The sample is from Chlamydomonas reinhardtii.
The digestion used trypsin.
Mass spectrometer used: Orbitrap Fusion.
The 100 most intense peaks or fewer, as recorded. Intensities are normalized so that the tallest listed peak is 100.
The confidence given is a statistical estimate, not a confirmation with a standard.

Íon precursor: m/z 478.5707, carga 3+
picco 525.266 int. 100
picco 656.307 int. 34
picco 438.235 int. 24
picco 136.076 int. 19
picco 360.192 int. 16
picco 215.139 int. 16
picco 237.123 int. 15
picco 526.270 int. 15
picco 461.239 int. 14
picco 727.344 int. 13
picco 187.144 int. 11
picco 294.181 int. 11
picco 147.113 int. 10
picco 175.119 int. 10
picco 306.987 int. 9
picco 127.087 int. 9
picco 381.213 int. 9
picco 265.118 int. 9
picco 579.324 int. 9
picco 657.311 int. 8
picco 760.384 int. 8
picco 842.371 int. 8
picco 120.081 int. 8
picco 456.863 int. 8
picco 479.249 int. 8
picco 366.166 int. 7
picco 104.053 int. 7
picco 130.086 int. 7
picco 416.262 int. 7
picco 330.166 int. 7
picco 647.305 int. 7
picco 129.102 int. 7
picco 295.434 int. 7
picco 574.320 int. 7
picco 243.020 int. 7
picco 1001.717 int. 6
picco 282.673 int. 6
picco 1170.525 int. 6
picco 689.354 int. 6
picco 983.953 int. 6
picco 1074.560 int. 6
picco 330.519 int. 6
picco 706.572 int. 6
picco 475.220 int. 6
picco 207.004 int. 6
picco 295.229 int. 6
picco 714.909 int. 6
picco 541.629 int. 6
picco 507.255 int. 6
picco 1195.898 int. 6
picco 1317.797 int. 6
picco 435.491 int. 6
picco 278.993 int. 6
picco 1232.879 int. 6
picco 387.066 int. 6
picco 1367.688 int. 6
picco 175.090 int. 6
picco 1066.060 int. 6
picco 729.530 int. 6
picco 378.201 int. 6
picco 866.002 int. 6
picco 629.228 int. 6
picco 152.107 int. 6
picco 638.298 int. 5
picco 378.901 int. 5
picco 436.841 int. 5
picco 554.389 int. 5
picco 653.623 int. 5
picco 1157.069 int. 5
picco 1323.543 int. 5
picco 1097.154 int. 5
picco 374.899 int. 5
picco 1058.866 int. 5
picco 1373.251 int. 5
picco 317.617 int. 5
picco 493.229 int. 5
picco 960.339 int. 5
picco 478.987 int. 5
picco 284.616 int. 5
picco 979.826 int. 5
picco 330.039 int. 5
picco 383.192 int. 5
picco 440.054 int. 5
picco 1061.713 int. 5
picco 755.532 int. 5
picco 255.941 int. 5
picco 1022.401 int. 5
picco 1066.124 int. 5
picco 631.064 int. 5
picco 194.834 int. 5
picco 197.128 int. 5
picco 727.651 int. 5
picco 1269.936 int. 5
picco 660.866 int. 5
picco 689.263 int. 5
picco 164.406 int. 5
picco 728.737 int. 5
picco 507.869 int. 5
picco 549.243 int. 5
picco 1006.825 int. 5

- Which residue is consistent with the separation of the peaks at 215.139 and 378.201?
  They sit 163.062 apart, and that matches tyrosine (Y) (residue mass 163.063).

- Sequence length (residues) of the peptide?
  It contains 13 residues.

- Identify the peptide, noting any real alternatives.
  LTYTLDAMSGSFK [very high]

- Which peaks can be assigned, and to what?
  immonium M (104.05); immonium F (120.08); y1-H2O+ (129.10); y1-NH3+ (130.09); immonium Y (136.08); y1+ (147.11); a2+ (187.14); b2-H2O+ (197.13); b2+ (215.14); internal TY-CO (237.12); internal TY (265.12); y2+ (294.18); internal TLD (330.17); b3-H2O+ (360.19); internal TYT (366.17); b3+ (378.20); y3+ (381.21); y4+ (438.24); b4-H2O+ (461.24); internal TYTL (479.25); internal YTLD (493.23); y5-H2O+ (507.26); y5+ (525.27); y5+ iso1 (526.27); b5-H2O+ (574.32); y6-H2O+ (638.30); y6+ (656.31); y6+ iso1 (657.31); b6-H2O+ (689.35); y7+ (727.34); b7-H2O+ (760.38); y8+ (842.37)

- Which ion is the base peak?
  It is y5+ at m/z 525.266: the last 5 residues (SGSFK), charge 1+.

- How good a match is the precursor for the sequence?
  The expected m/z is 478.5709, making the error -0.4 ppm.

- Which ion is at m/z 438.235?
  m/z 438.235 is labelled y4+, which refers to the last 4 residues (GSFK), charge 1+.